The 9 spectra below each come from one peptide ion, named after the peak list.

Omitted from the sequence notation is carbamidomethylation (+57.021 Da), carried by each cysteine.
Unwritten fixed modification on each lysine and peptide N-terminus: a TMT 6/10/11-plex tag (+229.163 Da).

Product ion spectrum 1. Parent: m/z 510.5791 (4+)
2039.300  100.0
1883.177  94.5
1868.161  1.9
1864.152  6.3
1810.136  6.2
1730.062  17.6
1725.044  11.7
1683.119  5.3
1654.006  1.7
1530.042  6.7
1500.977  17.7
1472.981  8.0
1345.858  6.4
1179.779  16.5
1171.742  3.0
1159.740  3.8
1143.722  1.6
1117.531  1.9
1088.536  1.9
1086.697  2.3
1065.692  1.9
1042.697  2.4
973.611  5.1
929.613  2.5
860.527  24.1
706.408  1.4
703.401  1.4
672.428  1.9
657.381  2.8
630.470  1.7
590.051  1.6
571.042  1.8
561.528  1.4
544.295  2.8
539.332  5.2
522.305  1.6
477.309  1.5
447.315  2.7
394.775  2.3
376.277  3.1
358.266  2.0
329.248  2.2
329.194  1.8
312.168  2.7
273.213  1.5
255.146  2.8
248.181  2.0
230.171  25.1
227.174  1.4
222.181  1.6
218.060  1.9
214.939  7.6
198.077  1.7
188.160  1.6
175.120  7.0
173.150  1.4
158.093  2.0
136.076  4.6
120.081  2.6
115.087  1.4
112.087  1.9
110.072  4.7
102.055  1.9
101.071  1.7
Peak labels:
y1	175.120
y3	329.194
y5	539.332
y7++	477.309
y9	1179.779
b4	860.527
b5	973.611
b6	1086.697
b7	1143.722
b8	1500.977
b10+++	571.042
b11+++	590.051
y1-NH3	158.093
y2-NH3	255.146
y3-NH3	312.168
y5-NH3	522.305
a1	273.213
a2	630.470
a8	1472.981
prec	2039.300
imm R-NH3	112.087
tag ion	230.171
Putative peptide: AKSDLLGKPLGPR (0.99)
Formula: C84[13C]12H166N21[15N]3O23
Intensity explained: 50%
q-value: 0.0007
Species: Homo sapiens

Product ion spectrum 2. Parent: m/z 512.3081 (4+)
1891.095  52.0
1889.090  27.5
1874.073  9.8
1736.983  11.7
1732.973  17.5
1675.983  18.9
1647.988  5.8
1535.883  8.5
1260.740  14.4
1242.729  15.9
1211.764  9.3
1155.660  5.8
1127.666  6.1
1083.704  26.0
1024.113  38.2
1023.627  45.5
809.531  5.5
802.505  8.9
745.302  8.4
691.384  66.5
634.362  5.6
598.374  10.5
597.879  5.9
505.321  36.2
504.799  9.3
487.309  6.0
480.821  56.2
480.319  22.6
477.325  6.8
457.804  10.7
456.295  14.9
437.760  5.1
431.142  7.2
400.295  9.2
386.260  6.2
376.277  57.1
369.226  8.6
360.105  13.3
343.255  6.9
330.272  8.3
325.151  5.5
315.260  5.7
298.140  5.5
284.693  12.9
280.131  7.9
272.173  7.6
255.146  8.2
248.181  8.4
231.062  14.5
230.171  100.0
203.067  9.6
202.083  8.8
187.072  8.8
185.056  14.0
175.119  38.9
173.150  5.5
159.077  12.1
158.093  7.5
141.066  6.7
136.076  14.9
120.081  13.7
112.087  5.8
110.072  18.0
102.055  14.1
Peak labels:
y1	175.119
y2	272.173
b5++	504.799
b6	1155.660
b8	1675.983
y1-NH3	158.093
y2-NH3	255.146
a3	809.531
a6	1127.666
a8	1647.988
imm R-NH3	112.087
imm F	120.081
imm Y	136.076
tag ion	230.171
Putative peptide: KSYGNFYKVPR (0.90)
Formula: C88[13C]12H155N20[15N]3O22
Intensity explained: 23%
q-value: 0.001
Species: Homo sapiens

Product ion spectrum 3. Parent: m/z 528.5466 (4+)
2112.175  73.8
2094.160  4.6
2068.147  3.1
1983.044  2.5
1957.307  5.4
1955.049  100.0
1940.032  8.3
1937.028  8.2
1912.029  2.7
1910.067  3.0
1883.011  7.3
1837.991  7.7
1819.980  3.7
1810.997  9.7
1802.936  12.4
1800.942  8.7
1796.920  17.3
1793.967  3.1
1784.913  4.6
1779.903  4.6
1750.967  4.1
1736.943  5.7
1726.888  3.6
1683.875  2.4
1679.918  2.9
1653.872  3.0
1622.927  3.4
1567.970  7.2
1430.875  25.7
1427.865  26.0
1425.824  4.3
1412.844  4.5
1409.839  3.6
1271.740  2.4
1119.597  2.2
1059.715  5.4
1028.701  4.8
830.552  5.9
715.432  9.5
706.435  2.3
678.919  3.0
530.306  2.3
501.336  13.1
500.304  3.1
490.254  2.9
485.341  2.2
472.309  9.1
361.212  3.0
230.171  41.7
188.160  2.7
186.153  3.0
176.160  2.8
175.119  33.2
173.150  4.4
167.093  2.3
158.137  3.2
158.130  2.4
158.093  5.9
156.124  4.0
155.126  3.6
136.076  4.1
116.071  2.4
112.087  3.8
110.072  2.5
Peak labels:
y1	175.119
y12	1750.967
b1	361.212
b2	490.254
b9	1679.918
b10	1736.943
b11	1837.991
y1-NH3	158.093
b11-H2O	1819.980
imm R-NH3	112.087
tag ion	230.171
Putative peptide: MENGKSKGCGTVR (0.90)
Formula: C79[13C]12H158N23[15N]3O26S2
Intensity explained: 20%
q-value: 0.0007
Species: Homo sapiens

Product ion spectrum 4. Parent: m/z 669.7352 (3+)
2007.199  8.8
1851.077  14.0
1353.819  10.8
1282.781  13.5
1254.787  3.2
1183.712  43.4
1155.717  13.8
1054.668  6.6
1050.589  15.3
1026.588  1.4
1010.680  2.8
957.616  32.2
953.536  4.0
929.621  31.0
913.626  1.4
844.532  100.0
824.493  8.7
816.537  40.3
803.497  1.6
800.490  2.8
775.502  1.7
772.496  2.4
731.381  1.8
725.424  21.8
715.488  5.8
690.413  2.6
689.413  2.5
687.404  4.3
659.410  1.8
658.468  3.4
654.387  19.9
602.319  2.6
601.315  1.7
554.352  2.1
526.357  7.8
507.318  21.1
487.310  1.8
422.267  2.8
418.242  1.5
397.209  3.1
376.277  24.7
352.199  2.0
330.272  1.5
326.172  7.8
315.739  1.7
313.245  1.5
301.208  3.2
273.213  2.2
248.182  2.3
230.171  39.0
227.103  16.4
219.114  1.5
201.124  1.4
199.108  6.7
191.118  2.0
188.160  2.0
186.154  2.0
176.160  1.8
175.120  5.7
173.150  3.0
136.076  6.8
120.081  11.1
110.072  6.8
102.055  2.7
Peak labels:
y1	376.277
y2	507.318
y3	654.387
y4	725.424
y5	824.493
y6	953.536
y7	1050.589
b1	301.208
b2	658.468
b3	715.488
b4	844.532
b5	957.616
b6	1054.668
b7	1183.712
b8	1282.781
b9	1353.819
a1	273.213
a4	816.537
a5	929.621
a7	1155.717
a8	1254.787
prec	2007.199
internal-AF-CO	191.118
internal-PE-CO	199.108
internal-AF	219.114
internal-PE	227.103
internal-PEV	326.172
internal-GEIP	397.209
imm E	102.055
imm F	120.081
tag ion	230.171
Putative peptide: AKGEIPEVAFMK (0.99)
Formula: C84[13C]12H158N17[15N]3O23S
Intensity explained: 84%
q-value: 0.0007
Species: Homo sapiens

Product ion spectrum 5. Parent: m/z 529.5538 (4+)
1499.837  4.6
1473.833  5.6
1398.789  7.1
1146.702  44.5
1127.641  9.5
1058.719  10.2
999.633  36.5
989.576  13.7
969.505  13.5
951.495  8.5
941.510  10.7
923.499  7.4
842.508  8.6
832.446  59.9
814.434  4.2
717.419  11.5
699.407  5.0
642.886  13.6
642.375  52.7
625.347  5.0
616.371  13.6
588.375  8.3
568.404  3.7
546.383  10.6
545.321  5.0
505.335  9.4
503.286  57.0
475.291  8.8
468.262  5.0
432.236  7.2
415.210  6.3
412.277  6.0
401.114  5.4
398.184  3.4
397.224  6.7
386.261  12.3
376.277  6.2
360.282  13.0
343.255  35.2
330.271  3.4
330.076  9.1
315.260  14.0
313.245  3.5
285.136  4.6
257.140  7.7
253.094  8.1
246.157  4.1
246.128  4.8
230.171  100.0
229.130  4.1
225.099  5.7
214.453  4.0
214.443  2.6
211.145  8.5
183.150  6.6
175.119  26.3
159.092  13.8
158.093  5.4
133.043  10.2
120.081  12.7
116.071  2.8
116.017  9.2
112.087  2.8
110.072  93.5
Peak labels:
y1	175.119
y2	246.157
y3	432.236
y4	545.321
y5	642.375
y6	999.633
y7	1146.702
y9	1398.789
y10	1499.837
b1	343.255
b2	503.286
b3	616.371
b4	717.419
b5	832.446
b6	969.505
b8	1473.833
y1-NH3	158.093
y2-NH3	229.130
y3-NH3	415.210
y5-NH3	625.347
b4-H2O	699.407
b5-H2O	814.434
b6-H2O	951.495
a1	315.260
a2	475.291
a3	588.375
a6	941.510
internal-PL-CO	183.150
internal-PL	211.145
internal-DH-CO	225.099
internal-DH	253.094
internal-HF-CO	257.140
internal-HF	285.136
internal-PLW	397.224
internal-PLWA	468.262
internal-FK	505.335
internal-KPL	568.404
imm H	110.072
imm R-NH3	112.087
imm F	120.081
imm C(cam)	133.043
imm W	159.092
tag ion	230.171
Putative peptide: ICLTDHFKPLWAR (0.99)
Formula: C93[13C]8H157N23[15N]2O22S
Intensity explained: 83%
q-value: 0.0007
Species: Homo sapiens

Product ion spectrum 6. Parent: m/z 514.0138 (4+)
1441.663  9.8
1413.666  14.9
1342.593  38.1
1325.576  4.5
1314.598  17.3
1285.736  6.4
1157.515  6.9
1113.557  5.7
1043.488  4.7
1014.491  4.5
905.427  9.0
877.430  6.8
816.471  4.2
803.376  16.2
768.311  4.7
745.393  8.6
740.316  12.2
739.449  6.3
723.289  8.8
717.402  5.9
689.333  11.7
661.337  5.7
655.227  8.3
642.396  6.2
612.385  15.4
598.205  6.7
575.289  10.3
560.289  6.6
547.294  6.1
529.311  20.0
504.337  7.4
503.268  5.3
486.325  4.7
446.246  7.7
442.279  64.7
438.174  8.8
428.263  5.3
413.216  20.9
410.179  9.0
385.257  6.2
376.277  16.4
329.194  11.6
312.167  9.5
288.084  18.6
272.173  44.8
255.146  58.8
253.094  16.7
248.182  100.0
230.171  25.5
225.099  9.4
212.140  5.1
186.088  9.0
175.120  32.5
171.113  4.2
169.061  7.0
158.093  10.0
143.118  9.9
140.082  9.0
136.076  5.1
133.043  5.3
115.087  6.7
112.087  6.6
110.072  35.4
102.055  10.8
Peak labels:
y1	175.120
y2	272.173
y3	385.257
y4	442.279
y6	612.385
b10	1342.593
b11	1441.663
y1-NH3	158.093
y2-NH3	255.146
b10-NH3	1325.576
a10	1314.598
a11	1413.666
imm E	102.055
imm H	110.072
imm R-NH3	112.087
imm C(cam)	133.043
tag ion	230.171
Putative peptide: GQDHCGIESEVVAGIPR (0.90)
Formula: C83[13C]4H142N25[15N]O29S
Intensity explained: 44%
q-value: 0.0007
Species: Homo sapiens

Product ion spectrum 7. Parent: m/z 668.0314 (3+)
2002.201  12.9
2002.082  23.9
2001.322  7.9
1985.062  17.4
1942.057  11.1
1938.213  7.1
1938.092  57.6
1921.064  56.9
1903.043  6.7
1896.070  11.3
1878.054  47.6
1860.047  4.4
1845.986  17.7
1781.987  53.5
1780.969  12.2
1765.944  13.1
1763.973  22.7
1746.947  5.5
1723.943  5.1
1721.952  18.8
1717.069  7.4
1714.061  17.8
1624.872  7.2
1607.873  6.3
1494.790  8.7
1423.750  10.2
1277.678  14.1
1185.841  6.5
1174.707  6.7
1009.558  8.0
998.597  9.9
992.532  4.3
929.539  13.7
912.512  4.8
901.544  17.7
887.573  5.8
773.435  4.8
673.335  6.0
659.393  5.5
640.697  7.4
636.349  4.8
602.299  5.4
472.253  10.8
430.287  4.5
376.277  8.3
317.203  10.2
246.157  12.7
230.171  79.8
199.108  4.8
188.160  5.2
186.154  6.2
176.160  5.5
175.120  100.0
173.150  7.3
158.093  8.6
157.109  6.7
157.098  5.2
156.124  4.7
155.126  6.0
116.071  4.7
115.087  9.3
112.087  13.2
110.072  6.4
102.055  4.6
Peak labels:
y1	175.120
b1	317.203
b2	430.287
b5	659.393
b6	773.435
b7	929.539
y1-H2O	157.109
y1-NH3	158.093
b7-NH3	912.512
b8-NH3	1009.558
b13-CH4SO	1423.750
b14-CH4SO	1494.790
b15-CH4SO	1607.873
b16-CH4SO	1763.973
a7	901.544
prec	2002.082
imm E	102.055
imm R-NH3	112.087
tag ion	230.171
Putative peptide: SIGTANRPM[Oxidation]GAGEALRR (0.90)
Formula: C79[13C]4H145N28[15N]O26S
Intensity explained: 38%
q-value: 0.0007
Species: Homo sapiens

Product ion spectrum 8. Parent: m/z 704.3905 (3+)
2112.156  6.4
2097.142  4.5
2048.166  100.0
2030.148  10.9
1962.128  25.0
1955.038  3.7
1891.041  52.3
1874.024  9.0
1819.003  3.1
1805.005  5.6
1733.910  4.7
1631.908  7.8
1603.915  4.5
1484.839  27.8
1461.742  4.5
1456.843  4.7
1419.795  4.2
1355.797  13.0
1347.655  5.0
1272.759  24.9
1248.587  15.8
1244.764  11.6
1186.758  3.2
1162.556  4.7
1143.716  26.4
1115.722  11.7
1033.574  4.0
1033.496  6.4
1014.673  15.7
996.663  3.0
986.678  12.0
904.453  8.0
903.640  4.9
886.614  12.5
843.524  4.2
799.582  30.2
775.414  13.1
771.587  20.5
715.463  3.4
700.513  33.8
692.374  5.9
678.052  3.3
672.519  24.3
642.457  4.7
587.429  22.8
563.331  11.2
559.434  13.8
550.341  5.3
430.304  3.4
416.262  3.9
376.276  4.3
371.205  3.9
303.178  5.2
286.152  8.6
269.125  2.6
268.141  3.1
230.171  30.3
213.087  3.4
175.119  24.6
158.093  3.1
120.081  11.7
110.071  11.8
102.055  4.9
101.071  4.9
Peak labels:
y1	175.119
y2	303.178
y3	416.262
y4	563.331
y5	692.374
b1	587.429
b2	700.513
b3	799.582
b4	886.614
b5	1014.673
b6	1143.716
b7	1272.759
b8	1419.795
y1-NH3	158.093
y2-NH3	286.152
y6-CH4SO	775.414
y7-CH4SO	904.453
y8-CH4SO	1033.496
y10-CH4SO	1248.587
y11-CH4SO	1347.655
b5-H2O	996.663
b8-CH4SO	1355.797
b9-CH4SO	1484.839
b10-CH4SO	1631.908
a1	559.434
a2	672.519
a3	771.587
a5	986.678
a6	1115.722
a7	1244.764
imm Q	101.071
imm E	102.055
imm F	120.081
tag ion	230.171
Putative peptide: KLVSQEEM[Oxidation]EFIQR (0.99)
Formula: C87[13C]8H157N21[15N]2O28S
Intensity explained: 61%
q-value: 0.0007
Species: Homo sapiens

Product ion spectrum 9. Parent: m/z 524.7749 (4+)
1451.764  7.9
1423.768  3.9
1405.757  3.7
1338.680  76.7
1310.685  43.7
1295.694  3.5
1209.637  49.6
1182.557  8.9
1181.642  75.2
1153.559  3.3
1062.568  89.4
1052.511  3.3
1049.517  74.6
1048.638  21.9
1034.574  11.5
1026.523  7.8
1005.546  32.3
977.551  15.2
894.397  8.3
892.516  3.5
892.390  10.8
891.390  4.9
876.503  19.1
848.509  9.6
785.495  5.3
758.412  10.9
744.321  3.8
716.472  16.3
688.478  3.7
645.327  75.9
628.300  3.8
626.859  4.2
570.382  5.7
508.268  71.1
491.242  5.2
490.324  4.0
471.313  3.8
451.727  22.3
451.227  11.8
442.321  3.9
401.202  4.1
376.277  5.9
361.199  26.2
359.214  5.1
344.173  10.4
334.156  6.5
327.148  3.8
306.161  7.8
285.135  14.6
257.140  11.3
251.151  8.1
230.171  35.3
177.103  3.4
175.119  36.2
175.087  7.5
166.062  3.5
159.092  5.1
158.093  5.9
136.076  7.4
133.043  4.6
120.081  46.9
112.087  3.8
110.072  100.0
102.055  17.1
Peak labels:
y1	175.119
y2	361.199
y3	508.268
y4	645.327
y5	758.412
b1	359.214
b2	716.472
b3	876.503
b4	1005.546
b5	1062.568
b6	1209.637
b7	1338.680
b8	1451.764
y1-NH3	158.093
y2-NH3	344.173
y3-NH3	491.242
y4-NH3	628.300
a2	688.478
a3	848.509
a4	977.551
a5	1034.574
a6	1181.642
a7	1310.685
a8	1423.768
internal-LH	251.151
internal-HF-CO	257.140
internal-HF	285.135
internal-FW-CO	306.161
internal-FW	334.156
imm E	102.055
imm H	110.072
imm R-NH3	112.087
imm F	120.081
imm C(cam)	133.043
imm W	159.092
tag ion	230.171
Putative peptide: EKCEGFELHFWR (0.99)
Formula: C91[13C]8H144N22[15N]2O24S
Intensity explained: 79%
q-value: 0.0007
Species: Homo sapiens

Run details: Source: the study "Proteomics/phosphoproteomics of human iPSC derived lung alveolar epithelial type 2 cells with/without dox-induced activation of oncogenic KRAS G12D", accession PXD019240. The sample comes from Homo sapiens. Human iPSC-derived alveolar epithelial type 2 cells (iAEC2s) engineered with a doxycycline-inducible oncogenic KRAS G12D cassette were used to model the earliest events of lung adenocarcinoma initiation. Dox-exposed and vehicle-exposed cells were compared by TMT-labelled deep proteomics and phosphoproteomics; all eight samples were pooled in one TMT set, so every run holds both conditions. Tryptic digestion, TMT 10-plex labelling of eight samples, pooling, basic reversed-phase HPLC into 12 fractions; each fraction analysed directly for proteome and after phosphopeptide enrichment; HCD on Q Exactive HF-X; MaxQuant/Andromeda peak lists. The protein sample was treated with trypsin for digestion. Measured on Q Exactive HF-X. The peak lists were processed by MaxQuant, which moves fragments of known charge to their 1+ m/z.